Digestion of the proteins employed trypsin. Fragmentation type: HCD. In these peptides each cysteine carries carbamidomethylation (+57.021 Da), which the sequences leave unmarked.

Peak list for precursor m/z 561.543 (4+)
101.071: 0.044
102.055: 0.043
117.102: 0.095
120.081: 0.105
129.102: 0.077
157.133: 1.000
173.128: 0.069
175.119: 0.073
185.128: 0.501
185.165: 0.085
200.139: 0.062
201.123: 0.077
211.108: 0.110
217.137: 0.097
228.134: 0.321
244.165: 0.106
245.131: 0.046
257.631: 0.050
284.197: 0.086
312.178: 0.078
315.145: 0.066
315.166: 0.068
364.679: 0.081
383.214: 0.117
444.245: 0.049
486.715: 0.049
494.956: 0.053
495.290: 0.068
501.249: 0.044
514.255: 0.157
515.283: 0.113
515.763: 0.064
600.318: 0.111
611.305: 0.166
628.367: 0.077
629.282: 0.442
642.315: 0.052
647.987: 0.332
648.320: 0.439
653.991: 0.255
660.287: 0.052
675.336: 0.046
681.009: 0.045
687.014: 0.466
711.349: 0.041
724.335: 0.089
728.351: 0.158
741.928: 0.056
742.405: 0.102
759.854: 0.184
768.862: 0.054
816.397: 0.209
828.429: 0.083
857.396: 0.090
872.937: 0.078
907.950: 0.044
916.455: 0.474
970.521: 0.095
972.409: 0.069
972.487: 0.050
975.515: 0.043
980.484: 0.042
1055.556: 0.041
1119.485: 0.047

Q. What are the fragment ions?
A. 175.119 -> y1 +R, 312.178 -> y2 +H, 383.214 -> y3 +A, 514.255 -> y4 +M, 257.631 -> y4(2+), 629.282 -> y5 +D, 315.145 -> y5(2+), 728.351 -> y6 +V, 364.679 -> y6(2+), 857.396 -> y7 +E, 486.715 -> y8(2+) +D, 1119.485 -> y9 +F, 660.287 -> y11(2+) +EA, 724.335 -> y12(2+) +K, 759.854 -> y13(2+) +A, 816.397 -> y14(2+) +L, 872.937 -> y15(2+) +L, 916.455 -> y16(2+) +S, 611.305 -> y16(3+), 980.484 -> y17(2+) +Q, 653.991 -> y17(3+), 687.014 -> y18(3+) +V, 185.128 -> b2 +AL, 284.197 -> b3 +V, 157.133 -> a2, 173.128 -> int SL-CO, 200.139 -> int AK, 201.123 -> int SL, 228.134 -> int VQ, 315.166 -> int VQS, 101.071 -> imm Q, 102.055 -> imm E, 120.081 -> imm F

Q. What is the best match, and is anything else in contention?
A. ALVQSLLAKEAFDEVDMAHR, confident, 99%